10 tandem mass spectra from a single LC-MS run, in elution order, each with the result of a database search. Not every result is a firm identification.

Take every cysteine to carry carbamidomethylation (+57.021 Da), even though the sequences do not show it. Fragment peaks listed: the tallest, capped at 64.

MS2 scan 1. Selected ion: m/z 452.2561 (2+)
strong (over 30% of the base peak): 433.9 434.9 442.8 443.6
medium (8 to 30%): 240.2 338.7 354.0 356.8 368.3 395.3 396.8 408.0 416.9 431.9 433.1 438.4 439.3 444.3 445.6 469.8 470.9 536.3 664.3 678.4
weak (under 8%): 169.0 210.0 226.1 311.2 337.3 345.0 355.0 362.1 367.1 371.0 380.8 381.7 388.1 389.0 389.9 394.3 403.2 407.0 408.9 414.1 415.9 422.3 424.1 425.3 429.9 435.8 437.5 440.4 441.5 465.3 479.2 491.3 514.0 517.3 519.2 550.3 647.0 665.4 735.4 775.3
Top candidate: APAPPTPPR
ID confidence: low
Could also be: none close
Peak assignments: 169.0 -> b2, 240.2 -> b3, 368.3 -> y7^2, 433.9 -> b5, 442.8 -> parent-18^2, 664.3 -> y6, 665.4 -> y6 iso1

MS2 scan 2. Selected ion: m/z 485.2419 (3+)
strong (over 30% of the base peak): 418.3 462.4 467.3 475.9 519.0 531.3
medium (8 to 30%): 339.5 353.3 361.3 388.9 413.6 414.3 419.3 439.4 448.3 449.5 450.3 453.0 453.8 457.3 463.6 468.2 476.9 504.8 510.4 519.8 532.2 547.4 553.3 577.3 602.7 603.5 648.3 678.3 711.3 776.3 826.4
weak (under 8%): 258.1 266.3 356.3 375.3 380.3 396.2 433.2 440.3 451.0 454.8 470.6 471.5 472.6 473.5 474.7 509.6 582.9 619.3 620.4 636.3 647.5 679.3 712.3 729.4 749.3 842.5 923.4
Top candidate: M(+15.99)KETAQAFLGADR
ID confidence: high
Could also be: none close
Peak assignments: 258.1 -> b2-18, 266.3 -> y5^2, 353.3 -> b6^2, 361.3 -> y3, 375.3 -> y7^2, 388.9 -> b7^2, 418.3 -> y4, 419.3 -> y4 iso1, 439.4 -> y8^2, 462.4 -> b8^2, 519.0 -> b9^2, 531.3 -> y5, 532.2 -> y5 iso1, 547.4 -> b10^2, 577.3 -> b5, 582.9 -> b11^2, 678.3 -> y6, 679.3 -> y6 iso1, 749.3 -> y7, 776.3 -> b7, 923.4 -> b8

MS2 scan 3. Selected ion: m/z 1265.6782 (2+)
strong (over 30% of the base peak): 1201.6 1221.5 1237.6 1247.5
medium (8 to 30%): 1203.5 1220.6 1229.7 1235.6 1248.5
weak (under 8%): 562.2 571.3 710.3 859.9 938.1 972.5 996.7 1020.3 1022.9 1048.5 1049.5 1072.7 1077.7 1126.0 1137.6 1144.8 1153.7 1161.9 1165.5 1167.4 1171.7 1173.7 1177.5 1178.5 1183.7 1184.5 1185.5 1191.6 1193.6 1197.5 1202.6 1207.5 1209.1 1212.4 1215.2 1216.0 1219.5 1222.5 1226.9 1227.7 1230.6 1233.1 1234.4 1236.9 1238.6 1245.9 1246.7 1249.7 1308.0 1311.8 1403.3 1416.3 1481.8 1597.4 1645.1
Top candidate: unidentified

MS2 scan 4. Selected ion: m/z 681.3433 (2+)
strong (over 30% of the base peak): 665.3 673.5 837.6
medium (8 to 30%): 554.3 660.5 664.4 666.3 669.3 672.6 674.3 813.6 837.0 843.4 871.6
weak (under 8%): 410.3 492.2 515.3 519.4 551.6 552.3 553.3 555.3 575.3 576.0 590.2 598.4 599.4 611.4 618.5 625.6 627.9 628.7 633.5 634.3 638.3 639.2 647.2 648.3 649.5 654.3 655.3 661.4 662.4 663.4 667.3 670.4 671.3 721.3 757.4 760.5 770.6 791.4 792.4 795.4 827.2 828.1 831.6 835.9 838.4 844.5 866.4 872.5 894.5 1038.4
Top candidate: no peptide assigned

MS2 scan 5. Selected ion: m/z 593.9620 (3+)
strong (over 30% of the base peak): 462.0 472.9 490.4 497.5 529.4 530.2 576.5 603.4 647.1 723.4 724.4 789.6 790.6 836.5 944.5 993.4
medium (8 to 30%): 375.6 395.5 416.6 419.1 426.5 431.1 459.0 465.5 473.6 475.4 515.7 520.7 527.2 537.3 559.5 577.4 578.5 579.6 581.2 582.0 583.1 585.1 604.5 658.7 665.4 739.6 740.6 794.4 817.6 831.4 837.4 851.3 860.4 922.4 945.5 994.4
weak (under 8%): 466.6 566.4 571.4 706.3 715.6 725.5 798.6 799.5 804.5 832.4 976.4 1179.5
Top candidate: FQHPSYALLEENGFK
ID confidence: low
Could also be: none close
Peak assignments: 416.6 -> b7^2, 419.1 -> y7^2, 465.5 -> y4, 472.9 -> b8^2, 475.4 -> y8^2, 529.4 -> b9^2, 658.7 -> b11^2, 715.6 -> b12^2, 723.4 -> y6, 724.4 -> y6 iso1, 817.6 -> b14^2, 831.4 -> b7, 832.4 -> b7 iso1, 836.5 -> y7, 837.4 -> y7 iso1, 944.5 -> b8, 945.5 -> b8 iso1

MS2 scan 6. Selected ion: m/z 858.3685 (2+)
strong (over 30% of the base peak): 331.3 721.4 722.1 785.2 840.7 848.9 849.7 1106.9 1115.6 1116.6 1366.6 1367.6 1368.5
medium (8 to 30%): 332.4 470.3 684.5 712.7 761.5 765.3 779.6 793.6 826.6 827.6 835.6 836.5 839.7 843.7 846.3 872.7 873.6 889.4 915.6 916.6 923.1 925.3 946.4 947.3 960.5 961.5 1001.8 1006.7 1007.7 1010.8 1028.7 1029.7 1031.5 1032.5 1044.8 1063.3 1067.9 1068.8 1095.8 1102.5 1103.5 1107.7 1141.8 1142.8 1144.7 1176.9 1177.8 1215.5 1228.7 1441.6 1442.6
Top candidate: unknown

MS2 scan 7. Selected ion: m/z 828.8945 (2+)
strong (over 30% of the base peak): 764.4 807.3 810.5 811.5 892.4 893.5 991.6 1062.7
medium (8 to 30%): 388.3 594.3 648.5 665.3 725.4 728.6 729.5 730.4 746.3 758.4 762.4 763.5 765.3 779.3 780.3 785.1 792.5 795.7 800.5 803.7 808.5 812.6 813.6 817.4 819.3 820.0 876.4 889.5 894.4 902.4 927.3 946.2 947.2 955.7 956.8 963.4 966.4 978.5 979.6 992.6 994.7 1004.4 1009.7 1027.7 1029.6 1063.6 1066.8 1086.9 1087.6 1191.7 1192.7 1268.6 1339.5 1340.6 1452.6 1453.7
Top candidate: none found

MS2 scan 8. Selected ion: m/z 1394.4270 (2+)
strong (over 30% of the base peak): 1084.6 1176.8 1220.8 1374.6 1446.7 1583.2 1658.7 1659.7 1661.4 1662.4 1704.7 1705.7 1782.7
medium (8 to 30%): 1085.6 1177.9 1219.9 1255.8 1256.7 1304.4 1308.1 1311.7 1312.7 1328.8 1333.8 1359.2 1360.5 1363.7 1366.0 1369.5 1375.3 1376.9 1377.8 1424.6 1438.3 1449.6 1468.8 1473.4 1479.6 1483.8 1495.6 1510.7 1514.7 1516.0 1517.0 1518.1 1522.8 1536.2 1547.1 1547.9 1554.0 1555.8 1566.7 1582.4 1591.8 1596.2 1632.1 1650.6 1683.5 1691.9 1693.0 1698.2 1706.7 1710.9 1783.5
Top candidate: unassigned

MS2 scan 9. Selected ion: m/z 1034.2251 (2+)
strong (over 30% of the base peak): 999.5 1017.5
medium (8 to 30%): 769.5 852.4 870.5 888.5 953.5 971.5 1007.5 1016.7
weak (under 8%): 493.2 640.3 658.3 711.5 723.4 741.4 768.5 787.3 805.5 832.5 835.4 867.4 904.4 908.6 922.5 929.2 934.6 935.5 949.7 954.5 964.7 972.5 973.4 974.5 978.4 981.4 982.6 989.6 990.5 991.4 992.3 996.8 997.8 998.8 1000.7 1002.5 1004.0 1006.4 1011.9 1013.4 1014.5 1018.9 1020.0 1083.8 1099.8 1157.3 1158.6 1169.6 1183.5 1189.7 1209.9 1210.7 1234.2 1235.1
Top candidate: unidentified

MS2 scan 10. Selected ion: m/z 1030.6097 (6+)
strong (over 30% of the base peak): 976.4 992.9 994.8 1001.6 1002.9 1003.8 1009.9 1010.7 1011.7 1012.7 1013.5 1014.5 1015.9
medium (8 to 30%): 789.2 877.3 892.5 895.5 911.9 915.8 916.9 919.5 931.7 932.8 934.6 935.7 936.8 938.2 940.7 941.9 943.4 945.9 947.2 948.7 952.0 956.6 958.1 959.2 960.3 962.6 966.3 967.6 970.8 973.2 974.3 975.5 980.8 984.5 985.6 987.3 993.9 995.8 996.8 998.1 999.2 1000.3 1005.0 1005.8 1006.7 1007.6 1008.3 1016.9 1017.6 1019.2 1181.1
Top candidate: no confident match

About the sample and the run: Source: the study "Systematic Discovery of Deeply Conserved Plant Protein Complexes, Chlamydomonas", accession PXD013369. Organism(s): Chlamydomonas reinhardtii. Sample conditions: run type: fraction series; material: whole cells; fraction: 50. Proteolysis: trypsin. Fragmentation was carried out by CID. Fragment tolerance: 0.5 m/z.